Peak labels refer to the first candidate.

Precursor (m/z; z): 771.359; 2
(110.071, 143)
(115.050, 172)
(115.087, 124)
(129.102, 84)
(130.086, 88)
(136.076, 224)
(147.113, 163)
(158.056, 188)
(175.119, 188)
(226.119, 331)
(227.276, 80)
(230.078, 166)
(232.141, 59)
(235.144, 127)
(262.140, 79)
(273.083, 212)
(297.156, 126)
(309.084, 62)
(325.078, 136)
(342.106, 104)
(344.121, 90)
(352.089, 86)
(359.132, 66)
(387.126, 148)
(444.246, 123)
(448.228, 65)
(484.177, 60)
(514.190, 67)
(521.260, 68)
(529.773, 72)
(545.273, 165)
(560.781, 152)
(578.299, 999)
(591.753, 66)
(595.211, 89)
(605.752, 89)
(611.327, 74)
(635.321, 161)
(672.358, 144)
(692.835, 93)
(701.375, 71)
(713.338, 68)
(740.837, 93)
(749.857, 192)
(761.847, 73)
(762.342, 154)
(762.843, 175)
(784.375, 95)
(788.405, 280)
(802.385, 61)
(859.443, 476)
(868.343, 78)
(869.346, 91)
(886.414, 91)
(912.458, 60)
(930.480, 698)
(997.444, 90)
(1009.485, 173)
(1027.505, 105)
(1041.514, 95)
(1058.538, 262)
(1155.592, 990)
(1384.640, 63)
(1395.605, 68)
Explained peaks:
147.113 y_1
262.140 y_2
545.273 y_4
701.375 y_5
788.405 y_6
859.443 y_7
930.480 y_8
1058.538 y_9
529.773 y_9^2+
1155.592 y_10
578.299 y_10^2+
635.321 y_11^2+
692.835 y_12^2+
158.056 b_1
273.083 b_2
387.126 b_3
484.177 b_4
997.444 b_9
1395.605 b_12
129.102 y_1-H2O
130.086 y_1-NH3
1041.514 y_9-NH3
521.260 y_9-NH3^2+
595.211 b_5-NH3
359.132 a_3
762.843 precursor-NH3^2+
226.119 internal PQ
230.078 internal DN
297.156 internal PQA
611.327 internal PQAASR
Best match: [Carbamyl]-NDNPQAASRPWDK
Chance of being right: 0.90
Other candidates: -
Monoisotopic mass: 1540.7019 Da | Order not fixed by the main ion series: P10-W11

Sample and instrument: The digestion used trypsin. The spectra were recorded with HCD fragmentation.